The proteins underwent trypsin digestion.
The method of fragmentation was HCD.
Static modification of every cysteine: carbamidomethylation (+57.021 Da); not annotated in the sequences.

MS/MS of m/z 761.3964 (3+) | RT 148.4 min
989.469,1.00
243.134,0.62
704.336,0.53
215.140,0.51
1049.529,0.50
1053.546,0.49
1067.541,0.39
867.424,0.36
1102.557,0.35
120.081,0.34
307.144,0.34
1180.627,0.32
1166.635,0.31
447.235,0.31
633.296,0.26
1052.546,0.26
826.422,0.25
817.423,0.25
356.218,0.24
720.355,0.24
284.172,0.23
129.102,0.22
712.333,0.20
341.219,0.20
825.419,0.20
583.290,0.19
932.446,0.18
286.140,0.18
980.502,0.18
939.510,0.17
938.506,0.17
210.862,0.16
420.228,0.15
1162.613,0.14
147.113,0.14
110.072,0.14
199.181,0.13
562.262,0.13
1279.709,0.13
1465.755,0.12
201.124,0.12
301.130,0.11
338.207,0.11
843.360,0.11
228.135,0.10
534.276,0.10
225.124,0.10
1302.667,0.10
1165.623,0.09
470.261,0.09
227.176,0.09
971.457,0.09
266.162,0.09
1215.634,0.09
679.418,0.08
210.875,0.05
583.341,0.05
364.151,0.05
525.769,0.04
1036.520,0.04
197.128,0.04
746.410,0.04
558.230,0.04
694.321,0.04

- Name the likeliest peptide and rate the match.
  KIDFSEFLSLLGDIAADYHK
Reliability: 99%

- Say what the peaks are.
  110.072 is imm(H) | 120.081 is imm(F) | 129.102 is y1-H2O | 147.113 is y1 | 199.181 is internal LL-CO | 201.124 is internal LS | 227.176 is internal LL | 266.162 is y2-H2O | 284.172 is y2 | 286.140 is internal LGD | 301.130 is internal YH | 364.151 is internal FSE | 447.235 is y3 | 534.276 is b9++ | 562.262 is y4 | 633.296 is y5 | 704.336 is y6 | 720.355 is b6 | 817.423 is y7 | 867.424 is b7 | 932.446 is y8 | 971.457 is y9-H2O | 980.502 is b8 | 989.469 is y9 | 1049.529 is b9-H2O | 1067.541 is b9 | 1102.557 is y10 | 1162.613 is b10-H2O | 1180.627 is b10 | 1215.634 is y11 | 1302.667 is y12 | 1465.755 is b13

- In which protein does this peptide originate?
  Protein S100-A7A (S100A7A, Q86SG5), residues 69 to 88.